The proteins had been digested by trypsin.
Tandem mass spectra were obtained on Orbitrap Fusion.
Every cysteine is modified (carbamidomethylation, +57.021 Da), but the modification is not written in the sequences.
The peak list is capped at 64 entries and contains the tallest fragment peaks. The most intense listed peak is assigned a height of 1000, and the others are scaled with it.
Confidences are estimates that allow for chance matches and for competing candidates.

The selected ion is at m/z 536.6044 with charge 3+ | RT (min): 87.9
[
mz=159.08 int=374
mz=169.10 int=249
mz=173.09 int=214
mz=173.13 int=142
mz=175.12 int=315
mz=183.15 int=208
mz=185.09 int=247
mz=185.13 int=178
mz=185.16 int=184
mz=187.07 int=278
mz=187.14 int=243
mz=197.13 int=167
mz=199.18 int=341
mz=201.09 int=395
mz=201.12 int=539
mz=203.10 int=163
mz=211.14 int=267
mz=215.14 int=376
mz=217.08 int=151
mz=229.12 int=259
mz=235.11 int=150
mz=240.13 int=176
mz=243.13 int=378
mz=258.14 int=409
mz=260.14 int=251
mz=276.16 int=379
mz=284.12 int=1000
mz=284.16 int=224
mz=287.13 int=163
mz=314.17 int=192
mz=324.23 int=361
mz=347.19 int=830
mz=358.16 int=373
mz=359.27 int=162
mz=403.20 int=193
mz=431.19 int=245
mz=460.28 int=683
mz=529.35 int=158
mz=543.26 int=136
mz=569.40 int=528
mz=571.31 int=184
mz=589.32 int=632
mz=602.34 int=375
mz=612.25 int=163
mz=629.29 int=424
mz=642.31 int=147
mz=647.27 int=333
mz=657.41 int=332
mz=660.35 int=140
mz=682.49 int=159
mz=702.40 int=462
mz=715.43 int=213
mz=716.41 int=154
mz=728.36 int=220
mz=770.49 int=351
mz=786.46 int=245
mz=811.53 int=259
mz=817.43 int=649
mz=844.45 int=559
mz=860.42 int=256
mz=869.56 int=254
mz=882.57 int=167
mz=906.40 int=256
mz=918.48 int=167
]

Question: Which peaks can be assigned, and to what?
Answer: 276.16 is y2 +EK, 347.19 is y3 +A, 460.28 is y4 +I, 589.32 is y5 +E, 702.40 is y6 +L, 817.43 is y7 +D, 918.48 is y8 +T, 260.14 is b2 +MK, 543.26 is b5 +PAD, 906.40 is b8 +FTD, 258.14 is y2-H2O, 571.31 is y5-H2O, 284.12 is PAD internal, 314.17 is EIA internal, 358.16 is DLE internal, 431.19 is PADF internal, 647.27 is PADFTD internal

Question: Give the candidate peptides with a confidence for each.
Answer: MKPADFTDLEIAEK (99%)
Likely also present: AKADENVAELPILVK [z=3] - 359.27 is y3, 569.40 is y5, 629.29 is b6, 682.49 is y6, 728.36 is b7, 811.53 is y7, 882.57 is y8